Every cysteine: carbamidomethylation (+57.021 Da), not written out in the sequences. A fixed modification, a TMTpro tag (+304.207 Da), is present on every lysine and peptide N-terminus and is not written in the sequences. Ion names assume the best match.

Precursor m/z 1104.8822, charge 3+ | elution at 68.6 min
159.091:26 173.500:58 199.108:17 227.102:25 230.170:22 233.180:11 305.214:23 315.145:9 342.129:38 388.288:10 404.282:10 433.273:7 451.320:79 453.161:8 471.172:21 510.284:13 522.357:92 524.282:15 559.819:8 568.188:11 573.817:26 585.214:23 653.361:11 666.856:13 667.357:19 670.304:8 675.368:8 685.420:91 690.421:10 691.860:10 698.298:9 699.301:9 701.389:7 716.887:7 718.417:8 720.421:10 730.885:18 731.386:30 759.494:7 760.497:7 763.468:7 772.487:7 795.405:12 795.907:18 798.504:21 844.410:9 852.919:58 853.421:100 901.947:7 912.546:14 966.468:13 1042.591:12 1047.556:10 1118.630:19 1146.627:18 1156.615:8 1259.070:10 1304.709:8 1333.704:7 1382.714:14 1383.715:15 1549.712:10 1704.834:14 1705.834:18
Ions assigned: 451.320 -> y1 +K, 522.357 -> y2 +A, 685.420 -> y3 +Y, 798.504 -> y4 +L, 912.546 -> y5 +N, 1156.615 -> y7 +DE, 1382.714 -> y9 +PE, 691.860 -> y9²⁺, 433.273 -> b1 +Q, 718.417 -> b3 +RE, 1047.556 -> b6 +PTM, 524.282 -> b6²⁺, 1146.627 -> b7 +V, 573.817 -> b7²⁺, 666.856 -> b8²⁺ +W, 730.885 -> b9²⁺ +Q, 795.405 -> b10²⁺ +E, 1704.834 -> b11 +D, 852.919 -> b11²⁺, 795.907 -> y11-H2O²⁺, 1705.834 -> y12-H2O, 853.421 -> y12-H2O²⁺, 701.389 -> b3-NH3, 844.410 -> b11-NH3²⁺, 690.421 -> a3, 1118.630 -> a7, 199.108 -> PT internal, 227.102 -> EP internal, 315.145 -> WQ internal, 342.129 -> EDP internal, 471.172 -> EDPE internal, 585.214 -> PEDEN internal, 698.298 -> PEDENL internal, 159.091 -> W immonium, 305.214 -> cleaved tag, 667.357 -> b8²⁺+i, 731.386 -> b9²⁺+i, 1383.715 -> y9+i
Top hit: QREPTMVWQEDPEPEDENLYAK, probability 99%
Modified residues: only the fixed ones
Molecular formula: C133[13C]14H224N32[15N]4O48S
Monoisotopic mass: 3311.6266 Da
Error: -0.5 ppm
Matched intensity: 76%
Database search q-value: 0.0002
From protein: NADH dehydrogenase [ubiquinone] 1 beta subcomplex subunit 11, mitochondrial (Ndufb11, A6JZT7)
Protein positions: 46-67
Protein's organism: Rattus norvegicus
Precursor neutral mass: 3311.625 Da
Order not fixed by the main ion series: R2-E3, P4-M6, P12-E13, P14-E15, D16-E17

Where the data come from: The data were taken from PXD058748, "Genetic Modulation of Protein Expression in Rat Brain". The biological source of the sample is Rattus norvegicus. Sample conditions: material: whole brain. Digestion: trypsin. Tandem mass spectra were obtained on Orbitrap Fusion by means of HCD fragmentation.